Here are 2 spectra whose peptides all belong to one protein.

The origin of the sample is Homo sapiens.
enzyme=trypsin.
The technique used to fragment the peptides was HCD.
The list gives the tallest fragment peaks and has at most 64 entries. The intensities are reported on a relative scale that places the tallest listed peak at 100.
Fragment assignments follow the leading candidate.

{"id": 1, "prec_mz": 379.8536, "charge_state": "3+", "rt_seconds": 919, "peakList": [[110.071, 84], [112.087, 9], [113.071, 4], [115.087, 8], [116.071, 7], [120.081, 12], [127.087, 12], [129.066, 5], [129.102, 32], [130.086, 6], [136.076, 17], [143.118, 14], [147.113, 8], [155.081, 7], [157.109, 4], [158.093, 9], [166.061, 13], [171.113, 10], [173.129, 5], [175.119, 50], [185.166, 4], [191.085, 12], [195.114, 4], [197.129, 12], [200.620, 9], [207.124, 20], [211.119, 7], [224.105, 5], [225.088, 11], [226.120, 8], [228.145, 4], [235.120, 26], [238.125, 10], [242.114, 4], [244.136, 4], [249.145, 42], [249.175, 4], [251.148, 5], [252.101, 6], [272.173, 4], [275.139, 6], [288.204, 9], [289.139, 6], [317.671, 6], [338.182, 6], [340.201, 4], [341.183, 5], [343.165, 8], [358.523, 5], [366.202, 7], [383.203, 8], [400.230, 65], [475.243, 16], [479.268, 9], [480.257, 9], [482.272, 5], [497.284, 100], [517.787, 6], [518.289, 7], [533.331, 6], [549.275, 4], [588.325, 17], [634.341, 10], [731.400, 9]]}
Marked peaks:
m/z 175.119: y1
m/z 400.230: y4
m/z 200.620: y4^2
m/z 497.284: y5
m/z 249.145: y5^2
m/z 634.341: y6
m/z 317.671: y6^2
m/z 731.400: y7
m/z 366.202: y7^2
m/z 157.109: y1-18
m/z 158.093: y1-17
m/z 228.145: y2-18
m/z 383.203: y4-17
m/z 480.257: y5-17
m/z 155.081: b2-64
m/z 242.114: b3-64
m/z 191.085: a2
m/z 358.523: precursor-64^3
m/z 129.066: GA internal
m/z 195.114: PP internal
m/z 207.124: PH-28 internal
m/z 226.120: PGA internal
m/z 235.120: PH internal
m/z 110.071: immonium H
m/z 112.087: immonium R-17
Suggested sequence: M[+15.9949]ASTPHPPGAR [very high]

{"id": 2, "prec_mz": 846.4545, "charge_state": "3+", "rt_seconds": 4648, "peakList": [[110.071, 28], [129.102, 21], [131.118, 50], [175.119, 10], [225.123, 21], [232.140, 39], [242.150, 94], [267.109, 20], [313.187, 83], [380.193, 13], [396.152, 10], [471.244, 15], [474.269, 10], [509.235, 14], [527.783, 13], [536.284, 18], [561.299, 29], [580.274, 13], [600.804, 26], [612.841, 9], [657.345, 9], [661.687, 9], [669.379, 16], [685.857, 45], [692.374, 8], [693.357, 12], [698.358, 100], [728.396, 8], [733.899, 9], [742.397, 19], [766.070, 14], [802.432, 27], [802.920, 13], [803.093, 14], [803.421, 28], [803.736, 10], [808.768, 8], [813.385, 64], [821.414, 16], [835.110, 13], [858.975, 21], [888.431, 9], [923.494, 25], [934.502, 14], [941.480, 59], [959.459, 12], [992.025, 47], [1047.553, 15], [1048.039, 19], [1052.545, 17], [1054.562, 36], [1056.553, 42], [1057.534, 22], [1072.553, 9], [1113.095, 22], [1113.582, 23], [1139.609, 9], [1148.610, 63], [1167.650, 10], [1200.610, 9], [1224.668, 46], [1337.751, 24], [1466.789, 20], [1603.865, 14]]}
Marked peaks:
m/z 175.119: y1
m/z 232.140: y2
m/z 474.269: y4
m/z 561.299: y5
m/z 698.358: y6
m/z 813.385: y7
m/z 941.480: y8
m/z 471.244: y8^2
m/z 1054.562: y9
m/z 527.783: y9^2
m/z 1167.650: y10
m/z 1224.668: y11
m/z 612.841: y11^2
m/z 1337.751: y12
m/z 669.379: y12^2
m/z 1466.789: y13
m/z 733.899: y13^2
m/z 1603.865: y14
m/z 802.432: y14^2
m/z 858.975: y15^2
m/z 923.494: y16^2
m/z 992.025: y17^2
m/z 1056.553: y18^2
m/z 1113.095: y19^2
m/z 1148.610: y20^2
m/z 766.070: y20^3
m/z 242.150: b2
m/z 313.187: b3
m/z 692.374: b6
m/z 821.414: b7
m/z 934.502: b8
m/z 536.284: b9^2
m/z 1200.610: b10
m/z 600.804: b10^2
m/z 657.345: b11^2
m/z 685.857: b12^2
m/z 742.397: b13^2
m/z 1048.039: y18-17^2
m/z 1139.609: y20-18^2
m/z 225.123: b2-17
m/z 267.109: EH internal
m/z 380.193: IEH internal
m/z 396.152: EHE internal
m/z 509.235: IEHE internal
m/z 110.071: immonium H
Suggested sequence: LQAIEHELHELGLLKDHSLEGR [very high]

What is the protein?
Glutaminyl-peptide cyclotransferase (QPCT, Q16769).

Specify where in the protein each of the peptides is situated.
MASTPHPPGAR (223-233), LQAIEHELHELGLLKDHSLEGR (271-292).

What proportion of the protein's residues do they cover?
33 out of 361 residues (9%).